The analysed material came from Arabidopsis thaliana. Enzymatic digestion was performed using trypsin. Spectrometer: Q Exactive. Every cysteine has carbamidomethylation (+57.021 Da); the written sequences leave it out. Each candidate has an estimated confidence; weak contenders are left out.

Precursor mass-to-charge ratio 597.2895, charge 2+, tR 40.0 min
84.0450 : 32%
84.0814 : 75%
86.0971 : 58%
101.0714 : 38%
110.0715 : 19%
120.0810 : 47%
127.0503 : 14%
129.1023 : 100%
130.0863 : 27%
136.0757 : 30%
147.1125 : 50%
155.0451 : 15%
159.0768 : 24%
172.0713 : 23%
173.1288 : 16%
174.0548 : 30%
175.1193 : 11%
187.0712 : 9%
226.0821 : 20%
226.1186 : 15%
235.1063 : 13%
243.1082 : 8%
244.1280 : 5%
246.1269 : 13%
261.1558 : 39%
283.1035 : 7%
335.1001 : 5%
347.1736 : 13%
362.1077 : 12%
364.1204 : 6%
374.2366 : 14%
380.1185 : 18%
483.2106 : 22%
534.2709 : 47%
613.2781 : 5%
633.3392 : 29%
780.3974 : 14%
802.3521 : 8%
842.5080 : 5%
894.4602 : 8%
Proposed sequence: GNQNFVCLNK (99%)
Formula: C50H80N16O16S
Precursor mass error: -1.2 ppm
Bond coverage: 7 of 9
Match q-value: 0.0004
Neutral mass: 1192.564 Da
Annotated peaks:
| m/z | ion |
|---|---|
| 84.0450 | immonium Q-NH3 |
| 84.0814 | immonium K-NH3 |
| 86.0971 | immonium L/I |
| 101.0714 | immonium Q |
| 120.0810 | immonium F |
| 129.1023 | y(1)-H2O |
| 130.0863 | y(1)-NH3 |
| 147.1125 | y(1) |
| 155.0451 | b(2)-NH3 |
| 172.0713 | b(2) |
| 243.1082 | int(NQ) |
| 244.1280 | y(2)-NH3 |
| 261.1558 | y(2) |
| 283.1035 | b(3)-NH3 |
| 374.2366 | y(3) |
| 534.2709 | y(4) |
| 633.3392 | y(5) |
| 780.3974 | y(6) |